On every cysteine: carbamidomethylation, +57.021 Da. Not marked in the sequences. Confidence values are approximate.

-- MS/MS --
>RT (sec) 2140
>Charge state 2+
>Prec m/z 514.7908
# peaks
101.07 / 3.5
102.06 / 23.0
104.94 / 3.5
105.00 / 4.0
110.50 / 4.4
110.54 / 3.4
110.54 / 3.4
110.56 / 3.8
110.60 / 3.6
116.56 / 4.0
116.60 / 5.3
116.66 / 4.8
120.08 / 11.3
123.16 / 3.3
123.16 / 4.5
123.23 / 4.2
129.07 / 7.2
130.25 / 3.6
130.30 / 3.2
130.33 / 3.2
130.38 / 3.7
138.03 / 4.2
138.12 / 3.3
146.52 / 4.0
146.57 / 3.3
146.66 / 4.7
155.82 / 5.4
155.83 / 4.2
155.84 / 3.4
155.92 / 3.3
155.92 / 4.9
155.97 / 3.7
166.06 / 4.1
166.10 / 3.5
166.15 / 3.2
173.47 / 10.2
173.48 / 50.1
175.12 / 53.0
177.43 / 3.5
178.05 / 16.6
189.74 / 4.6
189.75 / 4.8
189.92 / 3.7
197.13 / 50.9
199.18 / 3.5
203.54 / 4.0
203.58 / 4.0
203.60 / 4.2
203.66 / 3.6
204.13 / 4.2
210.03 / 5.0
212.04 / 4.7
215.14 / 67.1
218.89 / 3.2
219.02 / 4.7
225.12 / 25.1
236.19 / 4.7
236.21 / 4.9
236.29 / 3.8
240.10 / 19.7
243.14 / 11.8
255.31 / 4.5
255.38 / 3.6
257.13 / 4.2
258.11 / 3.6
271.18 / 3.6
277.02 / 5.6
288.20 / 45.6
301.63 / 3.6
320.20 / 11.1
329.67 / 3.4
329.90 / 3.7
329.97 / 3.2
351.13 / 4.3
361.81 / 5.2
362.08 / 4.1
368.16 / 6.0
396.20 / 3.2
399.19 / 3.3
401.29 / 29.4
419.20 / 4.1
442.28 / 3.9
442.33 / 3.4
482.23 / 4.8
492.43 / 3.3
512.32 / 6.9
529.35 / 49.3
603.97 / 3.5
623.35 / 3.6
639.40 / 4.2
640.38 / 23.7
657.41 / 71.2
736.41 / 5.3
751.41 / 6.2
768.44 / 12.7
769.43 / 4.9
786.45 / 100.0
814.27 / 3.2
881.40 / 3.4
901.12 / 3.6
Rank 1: ELEQQIIR [99%]
Modifications: none
Molecular formula: C44H77N13O15
Calculated monoisotopic mass: 1027.5662 Da
Mass error: +0.8 ppm
Bond coverage: 6 of 7
Protein: Transcriptional regulator, TetR family (DVU_1690, Q72BE6)
Residues: 128-135
Residues whose order the peaks leave open: E1-L2
Peak identities:
* 101.07 = imm Q
* 102.06 = a1
* 175.12 = y1
* 215.14 = a2
* 225.12 = b2-H2O
* 240.10 = internal EQ-H2O
* 243.14 = b2
* 257.13 = internal QQ
* 258.11 = internal EQ
* 271.18 = y2-NH3
* 288.20 = y2
* 401.29 = y3
* 482.23 = b4-H2O
* 512.32 = y4-NH3
* 529.35 = y4
* 640.38 = y5-NH3
* 657.41 = y5
* 768.44 = y6-H2O
* 786.45 = y6

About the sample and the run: Sample source (organism): Nitratidesulfovibrio vulgaris str. Hildenborough. Sample conditions: strain: Hildenborough DSM 644; material: whole cell pellet; treatment: no sulfamethoxazole; dose: 0 µM; medium: hydrogen, acetate, sulfate; time: day 31, late stationary phase; extract: tryptic digest of crude extract. Protease used: trypsin. Precursors were fragmented using HCD; instrument: Orbitrap Fusion.